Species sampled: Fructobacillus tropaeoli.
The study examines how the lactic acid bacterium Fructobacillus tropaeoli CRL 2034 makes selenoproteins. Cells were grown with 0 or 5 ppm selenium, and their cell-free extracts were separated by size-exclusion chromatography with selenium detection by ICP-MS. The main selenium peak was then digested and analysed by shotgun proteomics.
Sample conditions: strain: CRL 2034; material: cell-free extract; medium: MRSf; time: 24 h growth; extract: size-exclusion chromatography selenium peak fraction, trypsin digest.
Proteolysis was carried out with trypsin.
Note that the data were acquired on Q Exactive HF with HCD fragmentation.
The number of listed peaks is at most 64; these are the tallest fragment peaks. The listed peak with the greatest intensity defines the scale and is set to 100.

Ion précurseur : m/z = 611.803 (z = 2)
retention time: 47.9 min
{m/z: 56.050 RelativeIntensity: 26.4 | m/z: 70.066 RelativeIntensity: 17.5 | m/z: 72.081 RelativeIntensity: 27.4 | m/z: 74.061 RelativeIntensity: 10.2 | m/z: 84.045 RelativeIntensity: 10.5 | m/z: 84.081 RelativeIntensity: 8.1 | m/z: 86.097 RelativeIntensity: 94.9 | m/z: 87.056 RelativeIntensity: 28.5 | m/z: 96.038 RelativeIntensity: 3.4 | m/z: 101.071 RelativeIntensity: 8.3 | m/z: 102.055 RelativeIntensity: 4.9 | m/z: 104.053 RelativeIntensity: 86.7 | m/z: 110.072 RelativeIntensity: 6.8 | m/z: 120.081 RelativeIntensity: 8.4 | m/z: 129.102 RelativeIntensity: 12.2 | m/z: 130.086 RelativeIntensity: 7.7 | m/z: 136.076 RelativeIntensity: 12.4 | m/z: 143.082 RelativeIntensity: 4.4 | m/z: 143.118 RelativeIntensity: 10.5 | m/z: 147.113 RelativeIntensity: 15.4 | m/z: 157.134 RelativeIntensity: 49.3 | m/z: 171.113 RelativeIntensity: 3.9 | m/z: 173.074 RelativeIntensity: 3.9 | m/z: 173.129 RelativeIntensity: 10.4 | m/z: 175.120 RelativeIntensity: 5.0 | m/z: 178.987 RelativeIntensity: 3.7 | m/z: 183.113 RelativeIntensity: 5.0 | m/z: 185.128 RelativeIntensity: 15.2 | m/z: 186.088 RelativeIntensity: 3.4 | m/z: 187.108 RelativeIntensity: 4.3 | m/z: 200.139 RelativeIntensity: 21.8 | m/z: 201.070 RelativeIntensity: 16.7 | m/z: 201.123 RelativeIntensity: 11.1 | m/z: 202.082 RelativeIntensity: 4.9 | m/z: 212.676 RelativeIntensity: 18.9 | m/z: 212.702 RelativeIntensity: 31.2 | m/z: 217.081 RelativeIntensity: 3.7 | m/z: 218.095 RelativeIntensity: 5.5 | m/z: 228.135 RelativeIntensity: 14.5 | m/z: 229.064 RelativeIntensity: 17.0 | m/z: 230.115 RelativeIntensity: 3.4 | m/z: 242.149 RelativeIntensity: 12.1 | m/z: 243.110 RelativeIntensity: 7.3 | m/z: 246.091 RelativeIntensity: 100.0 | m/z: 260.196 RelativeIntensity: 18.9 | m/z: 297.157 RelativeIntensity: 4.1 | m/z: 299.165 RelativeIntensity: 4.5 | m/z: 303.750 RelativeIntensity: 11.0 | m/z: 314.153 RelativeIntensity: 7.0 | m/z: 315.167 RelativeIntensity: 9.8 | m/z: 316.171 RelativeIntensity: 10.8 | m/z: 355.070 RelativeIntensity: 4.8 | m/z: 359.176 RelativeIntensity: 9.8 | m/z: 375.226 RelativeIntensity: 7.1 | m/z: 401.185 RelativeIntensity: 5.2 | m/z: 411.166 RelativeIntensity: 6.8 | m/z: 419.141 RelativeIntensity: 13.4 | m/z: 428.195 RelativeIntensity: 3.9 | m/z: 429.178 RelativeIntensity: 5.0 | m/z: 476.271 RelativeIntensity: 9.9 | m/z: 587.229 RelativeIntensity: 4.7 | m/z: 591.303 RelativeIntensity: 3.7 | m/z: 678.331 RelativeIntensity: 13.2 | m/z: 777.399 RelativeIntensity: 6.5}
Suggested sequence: MNISVSDTDIK
Certainty: near certain
Mods: none
Elemental formula: C50H87N13O20S
Theoretical neutral mass: 1221.5911 Da
Bonds covered: 9 of 10
Source protein: Integral membrane protein (FTRO_0060850, A0A3F3H2E7)
Species: Fructobacillus tropaeoli
Fragment matches:
{m/z: 56.050 RelativeIntensity: 26.4 id: none | m/z: 70.066 RelativeIntensity: 17.5 id: none | m/z: 72.081 RelativeIntensity: 27.4 id: immonium V | m/z: 74.061 RelativeIntensity: 10.2 id: immonium T | m/z: 84.045 RelativeIntensity: 10.5 id: none | m/z: 84.081 RelativeIntensity: 8.1 id: immonium K-NH3 | m/z: 86.097 RelativeIntensity: 94.9 id: immonium L/I | m/z: 87.056 RelativeIntensity: 28.5 id: immonium N | m/z: 96.038 RelativeIntensity: 3.4 id: none | m/z: 101.071 RelativeIntensity: 8.3 id: none | m/z: 102.055 RelativeIntensity: 4.9 id: none | m/z: 104.053 RelativeIntensity: 86.7 id: immonium M | m/z: 110.072 RelativeIntensity: 6.8 id: none | m/z: 120.081 RelativeIntensity: 8.4 id: none | m/z: 129.102 RelativeIntensity: 12.2 id: y1-H2O | m/z: 130.086 RelativeIntensity: 7.7 id: y1-NH3 | m/z: 136.076 RelativeIntensity: 12.4 id: none | m/z: 143.082 RelativeIntensity: 4.4 id: none | m/z: 143.118 RelativeIntensity: 10.5 id: none | m/z: 147.113 RelativeIntensity: 15.4 id: y1 | m/z: 157.134 RelativeIntensity: 49.3 id: none | m/z: 171.113 RelativeIntensity: 3.9 id: none | m/z: 173.074 RelativeIntensity: 3.9 id: none | m/z: 173.129 RelativeIntensity: 10.4 id: int(IS-CO) | m/z: 175.120 RelativeIntensity: 5.0 id: none | m/z: 178.987 RelativeIntensity: 3.7 id: none | m/z: 183.113 RelativeIntensity: 5.0 id: int(IS-H2O) | m/z: 185.128 RelativeIntensity: 15.2 id: none | m/z: 186.088 RelativeIntensity: 3.4 id: none | m/z: 187.108 RelativeIntensity: 4.3 id: int(SV) | m/z: 200.139 RelativeIntensity: 21.8 id: int(NI-CO) | m/z: 201.070 RelativeIntensity: 16.7 id: none | m/z: 201.123 RelativeIntensity: 11.1 id: int(IS) | m/z: 202.082 RelativeIntensity: 4.9 id: none | m/z: 212.676 RelativeIntensity: 18.9 id: none | m/z: 212.702 RelativeIntensity: 31.2 id: none | m/z: 217.081 RelativeIntensity: 3.7 id: int(DT) | m/z: 218.095 RelativeIntensity: 5.5 id: a2 | m/z: 228.135 RelativeIntensity: 14.5 id: int(NI) | m/z: 229.064 RelativeIntensity: 17.0 id: b2-NH3 | m/z: 230.115 RelativeIntensity: 3.4 id: none | m/z: 242.149 RelativeIntensity: 12.1 id: none | m/z: 243.110 RelativeIntensity: 7.3 id: none | m/z: 246.091 RelativeIntensity: 100.0 id: b2 | m/z: 260.196 RelativeIntensity: 18.9 id: y2 | m/z: 297.157 RelativeIntensity: 4.1 id: int(NIS-H2O) | m/z: 299.165 RelativeIntensity: 4.5 id: none | m/z: 303.750 RelativeIntensity: 11.0 id: none | m/z: 314.153 RelativeIntensity: 7.0 id: none | m/z: 315.167 RelativeIntensity: 9.8 id: int(NIS) | m/z: 316.171 RelativeIntensity: 10.8 id: none | m/z: 355.070 RelativeIntensity: 4.8 id: none | m/z: 359.176 RelativeIntensity: 9.8 id: b3 | m/z: 375.226 RelativeIntensity: 7.1 id: y3 | m/z: 401.185 RelativeIntensity: 5.2 id: none | m/z: 411.166 RelativeIntensity: 6.8 id: none | m/z: 419.141 RelativeIntensity: 13.4 id: int(SDTD) | m/z: 428.195 RelativeIntensity: 3.9 id: b4-H2O | m/z: 429.178 RelativeIntensity: 5.0 id: b4-NH3 | m/z: 476.271 RelativeIntensity: 9.9 id: y4 | m/z: 587.229 RelativeIntensity: 4.7 id: none | m/z: 591.303 RelativeIntensity: 3.7 id: y5 | m/z: 678.331 RelativeIntensity: 13.2 id: y6 | m/z: 777.399 RelativeIntensity: 6.5 id: y7}